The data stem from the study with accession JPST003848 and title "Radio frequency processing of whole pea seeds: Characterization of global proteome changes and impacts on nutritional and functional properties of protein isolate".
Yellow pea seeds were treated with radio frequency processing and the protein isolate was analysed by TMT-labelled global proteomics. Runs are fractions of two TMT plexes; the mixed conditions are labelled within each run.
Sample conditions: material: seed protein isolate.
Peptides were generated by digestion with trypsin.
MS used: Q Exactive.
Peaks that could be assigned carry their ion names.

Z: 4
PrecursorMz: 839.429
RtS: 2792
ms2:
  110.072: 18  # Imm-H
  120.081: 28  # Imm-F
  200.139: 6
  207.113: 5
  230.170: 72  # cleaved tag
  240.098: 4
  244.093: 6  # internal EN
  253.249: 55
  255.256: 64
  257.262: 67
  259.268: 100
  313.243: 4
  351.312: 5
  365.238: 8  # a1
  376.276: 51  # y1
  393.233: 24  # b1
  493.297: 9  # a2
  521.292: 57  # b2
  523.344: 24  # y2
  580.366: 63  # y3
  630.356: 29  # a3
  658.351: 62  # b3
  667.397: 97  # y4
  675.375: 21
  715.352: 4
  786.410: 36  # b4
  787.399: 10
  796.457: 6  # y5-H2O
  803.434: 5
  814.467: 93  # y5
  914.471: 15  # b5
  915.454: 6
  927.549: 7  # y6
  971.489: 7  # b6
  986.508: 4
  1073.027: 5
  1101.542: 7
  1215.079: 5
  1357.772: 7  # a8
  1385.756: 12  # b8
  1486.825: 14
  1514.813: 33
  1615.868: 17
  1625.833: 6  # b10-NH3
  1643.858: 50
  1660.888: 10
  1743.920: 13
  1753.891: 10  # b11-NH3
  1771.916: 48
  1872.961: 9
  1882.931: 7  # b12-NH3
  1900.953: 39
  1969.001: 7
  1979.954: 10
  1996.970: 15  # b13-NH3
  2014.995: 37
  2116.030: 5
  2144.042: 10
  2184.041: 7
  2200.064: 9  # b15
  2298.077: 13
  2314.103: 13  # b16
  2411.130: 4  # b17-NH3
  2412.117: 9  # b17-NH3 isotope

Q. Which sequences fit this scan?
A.
1) (tmt)-YQHQQGGK(tmt)QEQENEGNNIFSGFK(tmt) | 90%

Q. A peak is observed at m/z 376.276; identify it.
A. m/z 376.276 is identified as y1, representing the last residue (K), charge 1+.